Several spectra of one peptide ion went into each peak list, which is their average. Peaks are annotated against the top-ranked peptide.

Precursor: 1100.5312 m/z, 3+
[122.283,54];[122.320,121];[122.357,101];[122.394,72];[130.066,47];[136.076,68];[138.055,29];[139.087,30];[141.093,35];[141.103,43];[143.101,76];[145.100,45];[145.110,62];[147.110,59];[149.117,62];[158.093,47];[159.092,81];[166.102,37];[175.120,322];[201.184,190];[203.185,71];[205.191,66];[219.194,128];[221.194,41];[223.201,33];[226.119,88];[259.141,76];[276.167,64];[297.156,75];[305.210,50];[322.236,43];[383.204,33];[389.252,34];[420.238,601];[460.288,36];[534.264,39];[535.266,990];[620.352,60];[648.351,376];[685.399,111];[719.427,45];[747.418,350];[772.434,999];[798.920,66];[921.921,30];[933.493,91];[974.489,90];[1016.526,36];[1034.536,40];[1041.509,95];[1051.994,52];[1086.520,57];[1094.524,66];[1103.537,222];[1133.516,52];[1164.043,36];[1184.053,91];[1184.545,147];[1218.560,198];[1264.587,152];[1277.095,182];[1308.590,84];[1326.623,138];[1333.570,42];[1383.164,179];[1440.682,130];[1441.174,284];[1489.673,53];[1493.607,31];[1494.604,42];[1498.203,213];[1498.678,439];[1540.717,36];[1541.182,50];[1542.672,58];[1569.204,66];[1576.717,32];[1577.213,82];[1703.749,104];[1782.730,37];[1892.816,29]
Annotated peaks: Y immonium (136.08); y1-NH3 (158.09); W immonium (159.09); y1 (175.12); internal PQ (226.12); y2-NH3 (259.14); y2 (276.17); internal PQA (297.16); cleaved tag (305.21); y3 (389.25); b1 (420.24); y4 (460.29); b2 (535.27); a3 (620.35); b3 (648.35); y6 (685.40); a4 (719.43); b4 (747.42); y7 (772.43); b11++ (798.92); y16-NH3++ (921.92); b5 (933.49); y9 (974.49); b6-H2O (1016.53); b6 (1034.54); b15++ (1041.51); y19++ (1051.99); y10-NH3 (1086.52); precursor-H2O+++ (1094.52); y10 (1103.54); y20++ (1133.52); y21++ (1184.05); y21++ isotope (1184.55); y11 (1218.56); b19++ (1264.59); y22++ (1277.10); y23++ (1326.62); y12 (1333.57); y24++ (1383.16); y13 (1493.61); y13 isotope (1494.60); y15 (1703.75)
Sequences that fit:
* [iTRAQ8plex]-DDIVWTYSGVRPLC[Carbamidomethyl]DDESDSPQAITR | near certain
Modifications: an iTRAQ 8-plex tag on the N-terminus and carbamidomethylation on C14
Chemical formula: C134[13C]7H219N38[15N]O50S
Share of listed intensity explained: 68%
From protein: Aerobic glycerol-3-phosphate dehydrogenase (glpD, P13035)
Protein positions: 307-332

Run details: Source organism: Escherichia coli. Fragment ions were generated by HCD.